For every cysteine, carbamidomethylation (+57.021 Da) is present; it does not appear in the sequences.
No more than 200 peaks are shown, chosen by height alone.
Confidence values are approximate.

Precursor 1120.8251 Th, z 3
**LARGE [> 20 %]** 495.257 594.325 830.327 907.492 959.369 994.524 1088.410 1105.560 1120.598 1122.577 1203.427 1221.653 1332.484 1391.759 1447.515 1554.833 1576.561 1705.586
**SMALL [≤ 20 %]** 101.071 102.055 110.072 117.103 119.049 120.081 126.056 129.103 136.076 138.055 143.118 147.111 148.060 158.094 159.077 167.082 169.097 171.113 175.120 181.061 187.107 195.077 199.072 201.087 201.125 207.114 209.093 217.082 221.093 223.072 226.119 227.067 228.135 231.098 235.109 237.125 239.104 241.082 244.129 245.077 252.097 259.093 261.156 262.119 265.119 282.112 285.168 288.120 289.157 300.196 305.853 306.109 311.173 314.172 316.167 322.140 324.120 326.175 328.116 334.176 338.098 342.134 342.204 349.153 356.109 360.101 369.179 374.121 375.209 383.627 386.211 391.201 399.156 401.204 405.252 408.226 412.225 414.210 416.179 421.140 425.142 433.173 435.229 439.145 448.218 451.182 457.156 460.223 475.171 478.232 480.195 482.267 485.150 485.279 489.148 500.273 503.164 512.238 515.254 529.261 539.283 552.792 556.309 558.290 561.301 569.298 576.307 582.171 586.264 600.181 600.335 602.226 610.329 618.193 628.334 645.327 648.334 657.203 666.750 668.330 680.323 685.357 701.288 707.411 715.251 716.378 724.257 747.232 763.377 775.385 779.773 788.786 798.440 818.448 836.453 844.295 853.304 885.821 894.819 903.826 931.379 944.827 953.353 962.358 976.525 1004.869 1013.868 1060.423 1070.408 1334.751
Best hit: RQEGDDEEEDEDEETYGLVQSAEIVSFNK
ID confidence: 99%
Mods: none; Elemental formula: C139H210N36O61; Theoretical neutral mass: 3359.4437 Da; Error: +2.9 ppm; Intensity explained: 84%; Backbone bonds with an ion: 26 of 28; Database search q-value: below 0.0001; Precursor neutral mass: 3359.453 Da; Order taken from the database: R1-Q2, G4-D5
What each peak is: 147.111 -> y1, 261.156 -> y2, 408.226 -> y3, 495.257 -> y4, 594.325 -> y5, 707.411 -> y6, 836.453 -> y7, 907.492 -> y8, 994.524 -> y9, 1122.577 -> y10, 1221.653 -> y11, 1334.751 -> y12, 1391.759 -> y13, 1554.833 -> y14, 285.168 -> b2, 414.210 -> b3, 586.264 -> b5, 701.288 -> b6, 830.327 -> b7, 959.369 -> b8, 480.195 -> b8^2+, 1088.410 -> b9, 1203.427 -> b10, 602.226 -> b10^2+, 1332.484 -> b11, 666.750 -> b11^2+, 1447.515 -> b12, 724.257 -> b12^2+, 1576.561 -> b13, 788.786 -> b13^2+, 1705.586 -> b14, 853.304 -> b14^2+, 903.826 -> b15^2+, 1013.868 -> b17^2+, 1070.408 -> b18^2+, 129.103 -> y1-H2O, 244.129 -> y2-NH3, 391.201 -> y3-NH3, 478.232 -> y4-NH3, 576.307 -> y5-H2O, 289.157 -> y5-NH3^2+, 818.448 -> y7-H2O, 976.525 -> y9-H2O, 1105.560 -> y10-NH3, 552.792 -> y10-H2O^2+, 715.251 -> b12-H2O^2+, 779.773 -> b13-H2O^2+, 844.295 -> b14-H2O^2+, 894.819 -> b15-H2O^2+, 1004.869 -> b17-H2O^2+, 386.211 -> a3, 931.379 -> a8, 1060.423 -> a9, 143.118 -> internal GL-CO, 159.077 -> internal SA, 169.097 -> internal VS-H2O, 171.113 -> internal GL, 187.107 -> internal VS, 201.087 -> internal AE, 207.114 -> internal SF-CO, 217.082 -> internal DE-CO, 221.093 -> internal YG, 227.067 -> internal DE-H2O, 228.135 -> internal VQ, 231.098 -> internal ET, 235.109 -> internal SF, 237.125 -> internal TY-CO, 241.082 -> internal EE-H2O, 245.077 -> internal DE, 259.093 -> internal EE, 262.119 -> internal FN, 265.119 -> internal TY, 288.120 -> internal SAE, 314.172 -> internal AEI, 322.140 -> internal TYG, 334.176 -> internal YGL, 342.204 -> internal EIV, 349.153 -> internal SFN, 356.109 -> internal DEE-H2O, 374.121 -> internal DEE, 401.204 -> internal SAEI, 416.179 -> internal QSAE, 448.218 -> internal VSFN, 451.182 -> internal ETYG, 475.171 -> internal DEET, 489.148 -> internal DDEE, 503.164 -> internal DEEE, 101.071 -> imm Q, 102.055 -> imm E, 120.081 -> imm F, 136.076 -> imm Y

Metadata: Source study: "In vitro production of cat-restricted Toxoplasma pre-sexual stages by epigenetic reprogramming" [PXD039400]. Species listed for the study: Homo sapiens and Toxoplasma gondii RH. Experimental condition: strain: RH AP2XII-1 mAID / AP2XI-2 mAID; material: infected human foreskin fibroblast cells; genotype: AP2XII-1 and AP2XI-2 conditional double knockdown (auxin-inducible degron); treatment: indole-3-acetic acid (AP2 depletion); time: 48 h; medium: DMEM with 10% fetal bovine serum. The peptides come from proteins digested with trypsin. Run on Q Exactive HF.